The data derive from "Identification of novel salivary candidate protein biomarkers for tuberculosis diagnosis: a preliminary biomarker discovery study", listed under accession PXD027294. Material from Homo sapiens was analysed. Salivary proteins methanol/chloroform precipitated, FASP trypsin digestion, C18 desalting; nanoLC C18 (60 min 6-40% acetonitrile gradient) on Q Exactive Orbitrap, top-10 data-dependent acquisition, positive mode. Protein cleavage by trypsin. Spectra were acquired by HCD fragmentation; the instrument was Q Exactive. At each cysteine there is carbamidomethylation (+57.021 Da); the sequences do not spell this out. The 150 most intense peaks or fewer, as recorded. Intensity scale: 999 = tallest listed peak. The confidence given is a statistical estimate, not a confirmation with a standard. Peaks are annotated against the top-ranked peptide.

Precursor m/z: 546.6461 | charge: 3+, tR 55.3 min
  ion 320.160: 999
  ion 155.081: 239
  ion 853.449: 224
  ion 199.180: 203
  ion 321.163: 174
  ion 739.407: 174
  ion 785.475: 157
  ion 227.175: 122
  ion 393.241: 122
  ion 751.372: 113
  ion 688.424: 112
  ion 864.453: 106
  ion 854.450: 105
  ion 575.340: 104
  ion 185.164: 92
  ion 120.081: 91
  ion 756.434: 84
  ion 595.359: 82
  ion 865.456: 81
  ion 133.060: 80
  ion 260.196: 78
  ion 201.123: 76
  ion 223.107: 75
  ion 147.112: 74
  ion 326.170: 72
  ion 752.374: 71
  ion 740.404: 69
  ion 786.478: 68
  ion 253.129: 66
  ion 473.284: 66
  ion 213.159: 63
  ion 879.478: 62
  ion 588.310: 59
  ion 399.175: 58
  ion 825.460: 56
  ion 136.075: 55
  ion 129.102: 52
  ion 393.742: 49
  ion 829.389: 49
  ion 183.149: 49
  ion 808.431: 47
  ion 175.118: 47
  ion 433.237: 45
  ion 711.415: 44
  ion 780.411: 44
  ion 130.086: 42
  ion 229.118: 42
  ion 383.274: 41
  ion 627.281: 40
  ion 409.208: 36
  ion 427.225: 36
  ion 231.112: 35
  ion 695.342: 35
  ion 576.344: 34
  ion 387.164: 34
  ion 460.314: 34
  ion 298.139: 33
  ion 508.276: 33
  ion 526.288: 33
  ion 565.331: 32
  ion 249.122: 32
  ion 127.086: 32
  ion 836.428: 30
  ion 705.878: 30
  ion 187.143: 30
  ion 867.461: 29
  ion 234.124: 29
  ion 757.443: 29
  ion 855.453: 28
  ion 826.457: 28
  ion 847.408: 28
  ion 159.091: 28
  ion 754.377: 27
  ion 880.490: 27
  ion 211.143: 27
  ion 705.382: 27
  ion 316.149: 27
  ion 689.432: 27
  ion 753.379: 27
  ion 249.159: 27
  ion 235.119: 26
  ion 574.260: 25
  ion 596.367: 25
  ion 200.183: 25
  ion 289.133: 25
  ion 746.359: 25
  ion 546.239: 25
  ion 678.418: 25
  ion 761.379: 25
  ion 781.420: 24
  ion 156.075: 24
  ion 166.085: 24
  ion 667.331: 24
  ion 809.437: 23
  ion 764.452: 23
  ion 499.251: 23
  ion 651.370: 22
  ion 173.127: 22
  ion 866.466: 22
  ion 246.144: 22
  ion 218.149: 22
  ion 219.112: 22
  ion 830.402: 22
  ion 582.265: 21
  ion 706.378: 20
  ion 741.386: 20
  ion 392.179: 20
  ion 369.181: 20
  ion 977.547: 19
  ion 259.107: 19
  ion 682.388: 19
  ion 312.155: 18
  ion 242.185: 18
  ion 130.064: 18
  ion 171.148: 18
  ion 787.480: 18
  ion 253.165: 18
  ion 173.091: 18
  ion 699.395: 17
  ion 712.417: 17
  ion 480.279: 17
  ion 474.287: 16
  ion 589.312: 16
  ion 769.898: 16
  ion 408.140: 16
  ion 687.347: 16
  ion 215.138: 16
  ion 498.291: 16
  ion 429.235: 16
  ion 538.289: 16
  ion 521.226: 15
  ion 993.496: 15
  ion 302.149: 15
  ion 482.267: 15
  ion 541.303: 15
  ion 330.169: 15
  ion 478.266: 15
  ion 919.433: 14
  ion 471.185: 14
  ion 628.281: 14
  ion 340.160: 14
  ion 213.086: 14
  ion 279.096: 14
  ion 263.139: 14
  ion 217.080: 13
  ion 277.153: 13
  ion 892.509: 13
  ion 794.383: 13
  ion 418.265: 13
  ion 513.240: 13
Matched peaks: y1 +K 147.112, y2 +L 260.196, y4 +TV 460.314, y5 +D 575.340, y6 +L 688.424, y7 +P 785.475, y7^2 393.241, b2 +II 227.175, b3 +R 383.274, b5 +PD 595.359, b6 +S 682.388, b7 +G 739.407, b8 +N 853.449, b8^2 427.225, y1-18 129.102, y1-17 130.086, y2-18 242.185, b8-17 836.428, a2 199.180, a7 711.415, a8 825.460, int DTV-18 298.139, int DTV 316.149, int PLD 326.170, int LDTV 429.235, int PDSGN 471.185, int IRPD 482.267, int PLDTV 526.288, a2+i 200.183, y7^2+i 393.742, y5+i 576.344, b5+i 596.367, y6+i 689.432, a7+i 712.417, y7+i 786.478, y7+2i 787.480, a8+i 826.457, b8+i 854.450, b8+2i 855.453
Best match: IIRPDSGNPLDTVLK
Match probability: 99%
Calculated mass: 1636.9148 Da | Precursor error: +1.0 ppm | Intensity explained: 33% | Cleavages seen: 11 of 14 | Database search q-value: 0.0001 | Protein match: Nicotinamide phosphoribosyltransferase (NAMPT, P43490) | Residues: 309-323 | Taxon: Homo sapiens | Precursor neutral mass: 1636.916 Da | Residues whose order the peaks leave open: P4-D5, T12-V13